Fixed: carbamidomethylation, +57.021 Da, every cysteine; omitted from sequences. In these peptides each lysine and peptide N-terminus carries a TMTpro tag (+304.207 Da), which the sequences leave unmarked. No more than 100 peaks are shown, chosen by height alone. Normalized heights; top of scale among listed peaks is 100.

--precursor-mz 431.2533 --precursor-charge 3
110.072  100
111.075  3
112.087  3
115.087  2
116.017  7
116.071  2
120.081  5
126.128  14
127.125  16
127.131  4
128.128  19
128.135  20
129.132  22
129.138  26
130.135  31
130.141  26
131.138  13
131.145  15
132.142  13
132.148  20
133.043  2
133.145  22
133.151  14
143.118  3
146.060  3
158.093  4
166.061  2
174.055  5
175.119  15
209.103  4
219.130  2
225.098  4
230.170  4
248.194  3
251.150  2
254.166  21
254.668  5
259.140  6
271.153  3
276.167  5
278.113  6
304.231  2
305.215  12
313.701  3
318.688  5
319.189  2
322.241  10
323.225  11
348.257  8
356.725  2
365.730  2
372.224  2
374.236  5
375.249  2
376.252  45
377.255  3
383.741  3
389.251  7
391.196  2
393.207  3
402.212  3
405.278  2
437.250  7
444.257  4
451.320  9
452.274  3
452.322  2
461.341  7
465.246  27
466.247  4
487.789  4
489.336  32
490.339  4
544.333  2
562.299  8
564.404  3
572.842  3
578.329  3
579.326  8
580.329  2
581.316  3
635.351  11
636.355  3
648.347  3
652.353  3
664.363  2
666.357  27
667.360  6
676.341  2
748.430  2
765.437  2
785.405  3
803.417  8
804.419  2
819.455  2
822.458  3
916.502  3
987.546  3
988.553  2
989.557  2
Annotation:
y1: 175.119
y2: 276.167
y3: 389.251
y4: 579.326
y5: 666.357
y6: 803.417
y6++: 402.212
y7: 916.502
b1: 376.252
b2: 489.336
b3++: 313.701
y1-NH3: 158.093
y2-NH3: 259.140
y3-NH3: 372.224
y4-NH3: 562.299
y5-H2O: 648.347
y6-H2O: 785.405
y6-H2O++: 393.207
a1: 348.257
a2: 461.341
int(HS): 225.098
int(IH): 251.150
int(SW(+3.99)): 278.113
int(SW(+3.99)L): 391.196
Imm-H: 110.072
Imm-R-NH3: 112.087
whole tag: 305.215
reporter: 126.128
reporter: 127.125
reporter: 127.131
reporter: 128.128
reporter: 128.135
reporter: 129.132
reporter: 129.138
reporter: 130.135
reporter: 130.141
reporter: 131.138
reporter: 131.145
reporter: 132.142
reporter: 132.148
reporter: 133.145
reporter: 133.151
Imm-H 13C: 111.075
b1 13C: 377.255
b2 13C: 490.339
y4 13C: 580.329
y5 13C: 667.360
y6 13C: 804.419
Proposed sequence: AIHSW(+3.99)LTR
P(correct): 0.90
Modified residues: oxidation to kynurenine on W5 | Calculated mass: 1290.7369 Da | Precursor mass error: +0.9 ppm | Cleavages seen: 7 of 7 | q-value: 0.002 | Source protein: Proteasome subunit beta type-4 (PSMB4, P28070) | Organism: Homo sapiens | Measured neutral mass: 1290.738 Da

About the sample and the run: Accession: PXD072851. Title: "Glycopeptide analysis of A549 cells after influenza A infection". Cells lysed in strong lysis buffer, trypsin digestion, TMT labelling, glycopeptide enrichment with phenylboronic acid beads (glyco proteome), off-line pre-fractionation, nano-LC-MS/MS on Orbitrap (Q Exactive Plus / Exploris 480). Sample details: organism: Homo sapiens; influenza A virus; strain: A549; material: cells; fraction: F14. Proteins were cut into peptides with trypsin. The experiment used HCD for fragmentation.